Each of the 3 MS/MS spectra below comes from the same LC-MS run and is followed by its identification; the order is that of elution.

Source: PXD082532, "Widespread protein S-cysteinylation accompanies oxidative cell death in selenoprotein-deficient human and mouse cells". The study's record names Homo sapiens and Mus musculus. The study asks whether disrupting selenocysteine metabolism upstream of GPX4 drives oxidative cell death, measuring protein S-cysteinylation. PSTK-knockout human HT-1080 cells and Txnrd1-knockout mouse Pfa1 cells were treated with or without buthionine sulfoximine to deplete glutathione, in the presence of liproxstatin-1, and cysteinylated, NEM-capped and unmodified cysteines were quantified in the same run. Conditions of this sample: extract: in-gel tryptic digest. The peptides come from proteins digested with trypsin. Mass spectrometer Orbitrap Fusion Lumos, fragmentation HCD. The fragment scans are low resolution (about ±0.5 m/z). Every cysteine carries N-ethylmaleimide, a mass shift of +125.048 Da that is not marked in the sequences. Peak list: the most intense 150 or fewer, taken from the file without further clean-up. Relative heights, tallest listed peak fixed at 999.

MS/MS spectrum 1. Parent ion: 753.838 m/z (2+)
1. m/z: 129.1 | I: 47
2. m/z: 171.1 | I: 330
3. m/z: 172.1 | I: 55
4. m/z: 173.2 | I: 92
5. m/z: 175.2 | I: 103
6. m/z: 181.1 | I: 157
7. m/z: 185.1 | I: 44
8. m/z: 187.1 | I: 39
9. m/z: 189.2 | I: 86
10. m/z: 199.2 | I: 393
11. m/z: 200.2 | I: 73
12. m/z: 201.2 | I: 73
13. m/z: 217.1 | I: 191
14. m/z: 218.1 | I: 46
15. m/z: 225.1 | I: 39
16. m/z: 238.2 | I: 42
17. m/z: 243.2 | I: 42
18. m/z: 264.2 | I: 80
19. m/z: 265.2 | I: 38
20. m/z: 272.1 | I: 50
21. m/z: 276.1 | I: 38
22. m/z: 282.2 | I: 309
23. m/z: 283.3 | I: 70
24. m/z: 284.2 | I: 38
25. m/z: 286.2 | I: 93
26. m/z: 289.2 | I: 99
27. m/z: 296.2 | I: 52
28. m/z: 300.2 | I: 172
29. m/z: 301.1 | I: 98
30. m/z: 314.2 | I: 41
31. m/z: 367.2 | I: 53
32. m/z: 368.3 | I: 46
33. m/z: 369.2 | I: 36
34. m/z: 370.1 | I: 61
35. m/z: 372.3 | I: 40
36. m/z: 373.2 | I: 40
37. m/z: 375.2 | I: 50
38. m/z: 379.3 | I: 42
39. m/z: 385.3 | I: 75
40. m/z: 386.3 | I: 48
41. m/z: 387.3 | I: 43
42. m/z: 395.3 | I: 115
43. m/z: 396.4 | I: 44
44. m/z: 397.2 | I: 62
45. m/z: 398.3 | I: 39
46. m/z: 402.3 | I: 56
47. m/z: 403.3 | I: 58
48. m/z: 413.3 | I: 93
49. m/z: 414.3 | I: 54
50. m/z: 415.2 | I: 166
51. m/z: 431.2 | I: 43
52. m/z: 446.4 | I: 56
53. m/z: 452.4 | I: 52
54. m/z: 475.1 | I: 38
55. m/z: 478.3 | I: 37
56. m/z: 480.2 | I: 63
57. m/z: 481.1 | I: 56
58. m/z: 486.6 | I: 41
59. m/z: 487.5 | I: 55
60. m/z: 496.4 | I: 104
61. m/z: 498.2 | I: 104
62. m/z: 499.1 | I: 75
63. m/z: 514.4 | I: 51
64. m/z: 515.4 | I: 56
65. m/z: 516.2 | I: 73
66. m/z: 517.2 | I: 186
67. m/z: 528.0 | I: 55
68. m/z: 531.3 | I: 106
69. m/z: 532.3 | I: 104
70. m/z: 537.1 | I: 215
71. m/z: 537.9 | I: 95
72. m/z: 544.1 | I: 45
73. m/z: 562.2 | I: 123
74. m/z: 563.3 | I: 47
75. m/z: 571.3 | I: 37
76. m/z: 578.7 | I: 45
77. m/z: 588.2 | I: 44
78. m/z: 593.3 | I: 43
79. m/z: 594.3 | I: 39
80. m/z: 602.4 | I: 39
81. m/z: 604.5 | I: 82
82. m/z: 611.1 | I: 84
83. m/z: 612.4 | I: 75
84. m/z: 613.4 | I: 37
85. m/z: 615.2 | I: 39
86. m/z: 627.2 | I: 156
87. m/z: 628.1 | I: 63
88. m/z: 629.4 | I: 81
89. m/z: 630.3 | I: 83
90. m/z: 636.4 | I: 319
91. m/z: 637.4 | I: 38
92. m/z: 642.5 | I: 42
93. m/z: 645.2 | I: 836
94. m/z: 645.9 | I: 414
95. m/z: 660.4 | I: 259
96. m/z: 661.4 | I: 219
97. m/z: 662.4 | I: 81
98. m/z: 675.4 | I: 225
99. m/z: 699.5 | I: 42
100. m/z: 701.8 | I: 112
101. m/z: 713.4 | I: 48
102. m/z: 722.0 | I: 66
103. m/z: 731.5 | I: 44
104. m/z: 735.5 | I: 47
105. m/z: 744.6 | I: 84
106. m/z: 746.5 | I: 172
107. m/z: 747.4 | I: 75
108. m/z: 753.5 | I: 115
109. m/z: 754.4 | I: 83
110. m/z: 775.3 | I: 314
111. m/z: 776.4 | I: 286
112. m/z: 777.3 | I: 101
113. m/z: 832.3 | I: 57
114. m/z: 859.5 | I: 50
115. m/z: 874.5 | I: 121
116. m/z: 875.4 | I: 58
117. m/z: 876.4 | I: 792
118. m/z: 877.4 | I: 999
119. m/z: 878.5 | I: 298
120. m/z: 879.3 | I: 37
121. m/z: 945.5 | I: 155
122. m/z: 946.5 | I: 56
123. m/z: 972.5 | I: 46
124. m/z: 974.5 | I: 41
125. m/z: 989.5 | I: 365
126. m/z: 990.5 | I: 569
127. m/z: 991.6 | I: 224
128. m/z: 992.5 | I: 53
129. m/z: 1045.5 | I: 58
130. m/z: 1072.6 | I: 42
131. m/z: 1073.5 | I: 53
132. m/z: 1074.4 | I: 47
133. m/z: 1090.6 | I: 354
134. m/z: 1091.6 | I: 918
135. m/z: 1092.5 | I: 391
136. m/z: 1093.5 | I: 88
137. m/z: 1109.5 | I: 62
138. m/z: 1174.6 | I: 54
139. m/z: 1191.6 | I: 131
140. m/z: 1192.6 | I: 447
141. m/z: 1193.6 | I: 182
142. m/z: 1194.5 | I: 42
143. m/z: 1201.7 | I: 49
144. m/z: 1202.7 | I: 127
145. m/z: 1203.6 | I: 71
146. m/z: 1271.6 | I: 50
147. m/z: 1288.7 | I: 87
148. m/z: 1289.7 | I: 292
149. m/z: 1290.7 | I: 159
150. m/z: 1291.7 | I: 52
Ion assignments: y1 +R 175.2; y2 +T 276.1; y3 +V 375.2; y4 +A 446.4; y5 +A 517.2; y6 +S 604.5; y7 +A 675.4; y8 +A 746.5; y9 +Q 874.5; y10 +A 945.5; y11 +M[+15.9949] 1092.5; b2 +CG 286.2; b3 +E 415.2; b4 +M[+15.9949] 562.2; b7 +AQA 832.3; b9 +AS 990.5; b3-H2O 397.2; b4-H2O 544.1; b5-H2O 615.2; a1 201.2; b4+i 563.3; y8+i 747.4; y10+i 946.5; b9+i 991.6; y11+i 1093.5
Top candidate: CGEM[+15.9949]AQAASAAVTR (good, 90%)
Intensity explained: 18% | Order not shown by the fragments: C1-G2

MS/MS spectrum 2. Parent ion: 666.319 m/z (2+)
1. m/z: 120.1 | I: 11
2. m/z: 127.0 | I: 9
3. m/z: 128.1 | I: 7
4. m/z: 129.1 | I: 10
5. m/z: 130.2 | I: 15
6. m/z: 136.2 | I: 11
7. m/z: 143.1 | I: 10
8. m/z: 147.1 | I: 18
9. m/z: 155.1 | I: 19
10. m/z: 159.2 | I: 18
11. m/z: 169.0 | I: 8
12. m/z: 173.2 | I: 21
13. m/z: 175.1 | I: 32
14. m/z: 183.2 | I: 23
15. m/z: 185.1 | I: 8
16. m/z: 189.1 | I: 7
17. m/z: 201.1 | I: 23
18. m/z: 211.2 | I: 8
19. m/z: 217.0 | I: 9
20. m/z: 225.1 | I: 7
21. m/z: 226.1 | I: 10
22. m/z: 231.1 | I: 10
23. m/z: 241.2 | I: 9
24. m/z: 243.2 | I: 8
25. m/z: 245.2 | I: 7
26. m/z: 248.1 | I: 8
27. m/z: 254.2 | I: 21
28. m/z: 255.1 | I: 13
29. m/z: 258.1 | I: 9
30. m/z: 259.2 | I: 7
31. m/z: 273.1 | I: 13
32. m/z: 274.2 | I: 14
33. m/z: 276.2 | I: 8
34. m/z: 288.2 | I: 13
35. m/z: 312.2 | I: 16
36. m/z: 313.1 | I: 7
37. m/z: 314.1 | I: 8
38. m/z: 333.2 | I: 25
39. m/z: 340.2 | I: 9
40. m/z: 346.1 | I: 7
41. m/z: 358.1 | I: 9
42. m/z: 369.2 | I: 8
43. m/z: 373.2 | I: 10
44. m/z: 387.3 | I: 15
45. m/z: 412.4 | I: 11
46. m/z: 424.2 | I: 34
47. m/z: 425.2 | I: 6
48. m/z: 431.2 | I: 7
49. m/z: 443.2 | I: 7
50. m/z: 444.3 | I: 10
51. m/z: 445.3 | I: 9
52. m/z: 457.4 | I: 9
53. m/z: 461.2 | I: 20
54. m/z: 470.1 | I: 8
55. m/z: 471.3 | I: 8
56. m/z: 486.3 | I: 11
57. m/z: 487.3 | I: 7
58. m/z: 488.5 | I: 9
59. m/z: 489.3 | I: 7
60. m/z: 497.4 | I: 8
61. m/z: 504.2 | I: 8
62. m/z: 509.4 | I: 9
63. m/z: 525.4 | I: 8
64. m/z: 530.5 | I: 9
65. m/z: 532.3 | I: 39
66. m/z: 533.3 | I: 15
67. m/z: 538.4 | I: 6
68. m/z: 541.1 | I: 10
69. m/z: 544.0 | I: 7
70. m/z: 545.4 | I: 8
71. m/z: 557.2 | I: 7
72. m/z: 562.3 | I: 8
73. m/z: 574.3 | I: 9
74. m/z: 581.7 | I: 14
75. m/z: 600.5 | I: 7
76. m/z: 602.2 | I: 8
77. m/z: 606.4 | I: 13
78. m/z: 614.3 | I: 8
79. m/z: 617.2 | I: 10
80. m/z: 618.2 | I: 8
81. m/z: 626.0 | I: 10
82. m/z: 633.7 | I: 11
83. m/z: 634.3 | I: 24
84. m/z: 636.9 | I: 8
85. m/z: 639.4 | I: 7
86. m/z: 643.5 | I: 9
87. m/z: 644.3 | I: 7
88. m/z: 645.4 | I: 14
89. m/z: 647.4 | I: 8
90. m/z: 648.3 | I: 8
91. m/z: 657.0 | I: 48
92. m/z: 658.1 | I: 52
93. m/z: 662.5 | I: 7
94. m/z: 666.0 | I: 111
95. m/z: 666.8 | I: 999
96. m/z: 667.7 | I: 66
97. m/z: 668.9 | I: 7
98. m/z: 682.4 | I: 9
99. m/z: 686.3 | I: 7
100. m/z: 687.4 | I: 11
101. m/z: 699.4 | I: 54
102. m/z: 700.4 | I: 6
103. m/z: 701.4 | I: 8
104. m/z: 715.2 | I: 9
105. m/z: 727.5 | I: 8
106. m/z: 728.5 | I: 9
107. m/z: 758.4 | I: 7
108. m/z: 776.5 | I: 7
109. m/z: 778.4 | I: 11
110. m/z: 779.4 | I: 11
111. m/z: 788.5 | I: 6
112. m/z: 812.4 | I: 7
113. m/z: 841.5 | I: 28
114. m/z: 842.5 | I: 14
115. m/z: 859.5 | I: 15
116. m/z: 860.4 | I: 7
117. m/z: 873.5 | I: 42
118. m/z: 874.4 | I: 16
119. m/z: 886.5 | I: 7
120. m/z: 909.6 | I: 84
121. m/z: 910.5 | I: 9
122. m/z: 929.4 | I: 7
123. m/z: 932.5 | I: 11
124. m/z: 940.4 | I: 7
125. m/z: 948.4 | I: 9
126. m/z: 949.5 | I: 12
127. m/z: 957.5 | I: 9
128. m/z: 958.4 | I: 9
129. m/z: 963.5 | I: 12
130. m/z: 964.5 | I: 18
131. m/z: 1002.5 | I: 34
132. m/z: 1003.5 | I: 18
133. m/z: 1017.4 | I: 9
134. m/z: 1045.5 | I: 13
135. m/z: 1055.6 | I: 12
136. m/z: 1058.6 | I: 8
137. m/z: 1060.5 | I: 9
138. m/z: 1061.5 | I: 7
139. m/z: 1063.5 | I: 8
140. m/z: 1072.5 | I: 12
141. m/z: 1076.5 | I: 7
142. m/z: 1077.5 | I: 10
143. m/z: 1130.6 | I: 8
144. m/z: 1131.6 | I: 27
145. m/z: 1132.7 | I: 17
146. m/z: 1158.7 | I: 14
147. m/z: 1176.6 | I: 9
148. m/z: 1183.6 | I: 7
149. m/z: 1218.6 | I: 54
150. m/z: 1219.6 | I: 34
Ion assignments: y1 +K 147.1; y2 +W 333.2; y3 +Q 461.2; y4 +A 532.3; y5 +I 645.4; y6 +C 873.5; y7 +E 1002.5; y8 +E 1131.6; y9 +S 1218.6; b2 +IS 201.1; b5 +EEC 687.4; y1-H2O 129.1; y3-H2O 443.2; b2-H2O 183.2; b3-H2O 312.2; a2 173.2; a4 431.2; parent-H2O(2+) 657.0; imm. W 159.2; y4+i 533.3; y6+i 874.4; y7+i 1003.5; y8+i 1132.7; y9+i 1219.6
Top candidate: ISEECIAQWK (firm, 99%)
Intensity explained: 18% | Order not shown by the fragments: none

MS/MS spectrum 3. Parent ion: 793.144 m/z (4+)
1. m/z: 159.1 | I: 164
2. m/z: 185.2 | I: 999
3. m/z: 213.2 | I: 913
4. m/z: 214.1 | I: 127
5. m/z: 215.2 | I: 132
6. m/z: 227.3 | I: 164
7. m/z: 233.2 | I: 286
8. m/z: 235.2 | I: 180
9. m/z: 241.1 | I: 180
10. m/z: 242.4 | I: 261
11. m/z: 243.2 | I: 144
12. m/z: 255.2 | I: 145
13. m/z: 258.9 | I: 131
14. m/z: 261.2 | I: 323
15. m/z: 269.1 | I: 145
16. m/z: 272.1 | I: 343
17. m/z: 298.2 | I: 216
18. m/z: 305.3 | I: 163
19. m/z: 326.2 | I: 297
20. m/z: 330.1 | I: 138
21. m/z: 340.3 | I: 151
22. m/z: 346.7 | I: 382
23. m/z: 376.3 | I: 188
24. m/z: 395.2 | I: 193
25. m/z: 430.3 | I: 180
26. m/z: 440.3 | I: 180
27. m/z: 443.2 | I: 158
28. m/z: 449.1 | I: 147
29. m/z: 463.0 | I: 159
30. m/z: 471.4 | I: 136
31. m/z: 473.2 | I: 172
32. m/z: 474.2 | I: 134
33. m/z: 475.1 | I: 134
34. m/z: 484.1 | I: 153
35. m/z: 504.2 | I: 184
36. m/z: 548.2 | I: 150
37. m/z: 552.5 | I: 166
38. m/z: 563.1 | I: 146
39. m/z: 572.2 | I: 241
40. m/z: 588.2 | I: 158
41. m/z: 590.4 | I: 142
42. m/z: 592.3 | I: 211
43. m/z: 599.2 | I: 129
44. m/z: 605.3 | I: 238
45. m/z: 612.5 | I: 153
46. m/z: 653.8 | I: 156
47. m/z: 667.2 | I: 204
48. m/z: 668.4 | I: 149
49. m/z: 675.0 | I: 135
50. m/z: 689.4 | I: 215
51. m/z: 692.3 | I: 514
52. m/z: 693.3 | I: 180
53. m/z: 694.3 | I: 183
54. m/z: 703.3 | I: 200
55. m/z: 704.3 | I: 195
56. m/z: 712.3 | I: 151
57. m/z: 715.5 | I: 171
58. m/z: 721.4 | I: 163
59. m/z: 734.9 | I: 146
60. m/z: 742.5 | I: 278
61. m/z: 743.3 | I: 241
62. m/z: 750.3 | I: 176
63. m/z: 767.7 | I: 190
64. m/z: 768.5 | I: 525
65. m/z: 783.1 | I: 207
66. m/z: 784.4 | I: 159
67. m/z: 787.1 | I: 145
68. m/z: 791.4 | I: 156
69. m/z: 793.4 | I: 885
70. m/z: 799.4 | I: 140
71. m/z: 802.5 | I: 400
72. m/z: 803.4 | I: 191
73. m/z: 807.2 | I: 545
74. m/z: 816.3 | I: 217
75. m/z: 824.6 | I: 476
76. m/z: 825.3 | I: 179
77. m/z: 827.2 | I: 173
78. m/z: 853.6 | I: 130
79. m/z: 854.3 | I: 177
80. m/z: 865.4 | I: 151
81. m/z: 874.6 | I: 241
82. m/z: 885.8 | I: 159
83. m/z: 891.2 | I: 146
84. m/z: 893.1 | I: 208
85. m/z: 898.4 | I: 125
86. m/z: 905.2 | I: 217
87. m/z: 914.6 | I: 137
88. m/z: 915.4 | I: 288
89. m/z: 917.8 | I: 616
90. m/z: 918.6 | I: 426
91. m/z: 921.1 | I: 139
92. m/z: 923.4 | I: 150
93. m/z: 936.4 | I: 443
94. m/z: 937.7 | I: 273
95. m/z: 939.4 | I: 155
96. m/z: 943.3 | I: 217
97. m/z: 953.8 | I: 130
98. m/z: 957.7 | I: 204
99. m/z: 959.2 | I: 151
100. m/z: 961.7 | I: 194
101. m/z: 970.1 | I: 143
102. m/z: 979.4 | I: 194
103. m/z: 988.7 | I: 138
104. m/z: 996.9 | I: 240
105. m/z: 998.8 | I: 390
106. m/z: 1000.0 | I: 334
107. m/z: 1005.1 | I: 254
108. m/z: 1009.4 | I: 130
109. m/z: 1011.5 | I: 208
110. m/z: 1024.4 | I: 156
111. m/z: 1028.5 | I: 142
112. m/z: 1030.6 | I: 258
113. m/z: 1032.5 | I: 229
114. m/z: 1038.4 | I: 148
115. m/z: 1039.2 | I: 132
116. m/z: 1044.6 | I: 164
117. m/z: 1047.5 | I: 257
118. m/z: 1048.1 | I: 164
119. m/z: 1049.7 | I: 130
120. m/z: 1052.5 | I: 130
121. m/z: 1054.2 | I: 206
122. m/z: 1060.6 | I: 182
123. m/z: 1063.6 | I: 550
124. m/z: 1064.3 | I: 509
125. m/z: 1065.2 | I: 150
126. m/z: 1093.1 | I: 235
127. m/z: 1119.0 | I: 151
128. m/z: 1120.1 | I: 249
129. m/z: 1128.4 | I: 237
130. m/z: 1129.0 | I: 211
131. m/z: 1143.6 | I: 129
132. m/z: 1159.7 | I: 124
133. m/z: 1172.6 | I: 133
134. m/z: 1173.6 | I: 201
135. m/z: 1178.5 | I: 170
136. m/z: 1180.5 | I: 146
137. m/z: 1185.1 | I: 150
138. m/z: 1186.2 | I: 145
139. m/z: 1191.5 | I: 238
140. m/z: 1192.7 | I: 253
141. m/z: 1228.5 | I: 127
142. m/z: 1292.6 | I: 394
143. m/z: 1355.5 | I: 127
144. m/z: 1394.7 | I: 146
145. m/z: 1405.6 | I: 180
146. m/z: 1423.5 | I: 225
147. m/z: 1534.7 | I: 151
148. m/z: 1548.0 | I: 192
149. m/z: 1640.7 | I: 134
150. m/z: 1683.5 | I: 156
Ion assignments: y2 +PR 272.1; y4 +M[+15.9949]E 548.2; y5 +G 605.3; y6 +S 692.3; y6(2+) 346.7; y7 +D 807.2; y8 +E 936.4; y9 +Q 1064.3; y11 +DI 1292.6; y13 +NK 1534.7; y14(2+) +L 824.6; y16(2+) +SV 917.8; y17(2+) +Y 998.8; y18(2+) +E 1063.6; b2 +IV 213.2; b3 +L 326.2; b4 +F 473.2; b6 +DT 689.4; b7 +L 802.5; b8 +L 915.4; b9 +E 1044.6; b10 +E 1173.6; b16(2+) 939.4; a2 185.2; a3 298.2; b5 or y5-NH3 588.2; y6+i 693.3; b7+i 803.4; y9+i 1065.2
Top candidate: IVLFDTLLEEYSVLNKDIQEDSGM[+15.9949]EPR (firm, 99%)
Intensity explained: 31% | Order not shown by the fragments: I1-V2, D5-T6, S12-V13, N15-K16, D17-I18, M24-E25, P26-R27